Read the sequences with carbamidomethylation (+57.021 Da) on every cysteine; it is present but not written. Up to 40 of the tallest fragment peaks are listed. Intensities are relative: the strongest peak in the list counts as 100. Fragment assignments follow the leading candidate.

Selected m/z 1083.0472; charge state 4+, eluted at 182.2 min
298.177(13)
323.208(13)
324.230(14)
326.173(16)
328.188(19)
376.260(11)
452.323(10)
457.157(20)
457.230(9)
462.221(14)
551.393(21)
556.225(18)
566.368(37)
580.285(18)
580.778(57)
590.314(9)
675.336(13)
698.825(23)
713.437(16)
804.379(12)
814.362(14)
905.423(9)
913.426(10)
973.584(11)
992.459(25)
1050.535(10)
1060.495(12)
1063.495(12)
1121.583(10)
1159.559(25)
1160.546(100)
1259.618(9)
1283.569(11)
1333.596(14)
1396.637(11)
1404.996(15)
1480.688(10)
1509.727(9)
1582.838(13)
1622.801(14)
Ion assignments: {"y4": 462.22, "y6 +NV": 675.34, "y7 +E": 804.38, "y8 +T": 905.42, "y9 +S": 992.46, "y10 +A": 1063.50, "y11 +P": 1160.55, "y11^2": 580.78, "y12 +V": 1259.62, "y15 +PLL": 1582.84, "b4": 457.23, "b12": 1396.64, "b12^2": 698.83, "b13 +L": 1509.73, "b14 +I": 1622.80, "int(LSP)": 298.18, "int(PLL)": 324.23, "int(KPLL)": 452.32}
Proposed peptide: ILDDLSPHDQFDLISFSSEATTWKPLLVPASTENVN(deam)EAK (80%); ILDDLSPHDQFDLISFSSEATTWKPLLVPASTEN(deam)VNEAK (5%)
These differ only in where the modification sits.
From protein: Inter-alpha-trypsin inhibitor heavy chain H4 (ITIH4, Q3T052); Protein's organism: Bos taurus; Neutral mass: 4328.160 Da

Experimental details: Enzyme used for proteolysis: trypsin. The peptide ions were fragmented by HCD; the mass spectrometer was Q Exactive HF.